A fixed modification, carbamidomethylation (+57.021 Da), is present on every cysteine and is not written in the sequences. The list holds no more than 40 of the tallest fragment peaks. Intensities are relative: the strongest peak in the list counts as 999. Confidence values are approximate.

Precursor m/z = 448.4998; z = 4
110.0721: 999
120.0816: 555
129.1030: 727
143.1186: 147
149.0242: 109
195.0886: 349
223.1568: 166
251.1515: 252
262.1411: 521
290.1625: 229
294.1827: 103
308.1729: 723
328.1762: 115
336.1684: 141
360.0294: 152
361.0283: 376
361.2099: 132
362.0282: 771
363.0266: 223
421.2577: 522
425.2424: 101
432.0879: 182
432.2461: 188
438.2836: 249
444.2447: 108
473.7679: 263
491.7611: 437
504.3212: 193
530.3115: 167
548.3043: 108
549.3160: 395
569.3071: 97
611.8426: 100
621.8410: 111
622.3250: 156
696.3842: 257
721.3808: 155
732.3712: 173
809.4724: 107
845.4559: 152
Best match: HGILQFLHIYHAVKD [0.99]
Monoisotopic mass: 1789.9628 Da | Error: +4.1 ppm | Explained intensity: 66% | Bonds covered: 12 of 14 | Taxon: Homo sapiens | Precursor neutral mass: 1789.970 Da
What each peak is:
262.1411: y2
361.2099: y3
432.2461: y4
569.3071: y5
732.3712: y6
845.4559: y7
491.7611: y8++
328.1762: y8+++
548.3043: y9++
621.8410: y10++
195.0886: b2
308.1729: b3
421.2577: b4
549.3160: b5
696.3842: b6
809.4724: b7
473.7679: b8++
530.3115: b9++
611.8426: b10++
290.1625: b3-H2O
444.2447: precursor-NH3++++
223.1568: int LH-CO
251.1515: int LH
110.0721: imm. H
120.0816: imm. F

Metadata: Sample organism: Homo sapiens. The fragments were produced by HCD.